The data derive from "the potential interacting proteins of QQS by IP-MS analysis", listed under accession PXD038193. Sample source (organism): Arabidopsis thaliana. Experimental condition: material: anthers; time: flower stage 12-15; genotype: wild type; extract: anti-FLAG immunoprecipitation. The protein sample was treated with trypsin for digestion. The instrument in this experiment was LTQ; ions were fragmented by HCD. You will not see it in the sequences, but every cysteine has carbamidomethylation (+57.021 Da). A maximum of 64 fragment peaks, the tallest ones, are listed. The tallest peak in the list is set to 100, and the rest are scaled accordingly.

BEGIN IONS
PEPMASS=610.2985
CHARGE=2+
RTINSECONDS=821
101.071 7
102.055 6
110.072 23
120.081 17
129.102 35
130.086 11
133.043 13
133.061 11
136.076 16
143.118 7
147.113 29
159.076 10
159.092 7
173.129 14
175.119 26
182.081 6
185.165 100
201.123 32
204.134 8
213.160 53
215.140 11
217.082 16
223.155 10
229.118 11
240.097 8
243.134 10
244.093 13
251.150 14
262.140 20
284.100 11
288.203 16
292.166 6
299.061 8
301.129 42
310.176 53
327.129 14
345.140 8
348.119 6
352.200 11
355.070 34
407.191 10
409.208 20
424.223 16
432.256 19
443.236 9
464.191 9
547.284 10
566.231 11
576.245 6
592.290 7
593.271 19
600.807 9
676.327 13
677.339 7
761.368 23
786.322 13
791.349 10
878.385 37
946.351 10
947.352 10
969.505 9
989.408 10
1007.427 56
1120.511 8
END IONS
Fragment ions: 175.119 -> y1; 288.203 -> y2; 432.256 -> y4; 547.284 -> y5; 676.327 -> y6; 791.349 -> y7; 878.385 -> y8; 1007.427 -> y9; 1120.511 -> y10; 213.160 -> b2; 989.408 -> y9-H2O; 185.165 -> a2; 102.055 -> imm(E)
Match: VLESDEDSGLR, probability 90%
Precursor error: +7.9 ppm
Share of listed intensity explained: 33%
Bond coverage: 9 of 10
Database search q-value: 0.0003
Peptide ends: one end was not made by the enzyme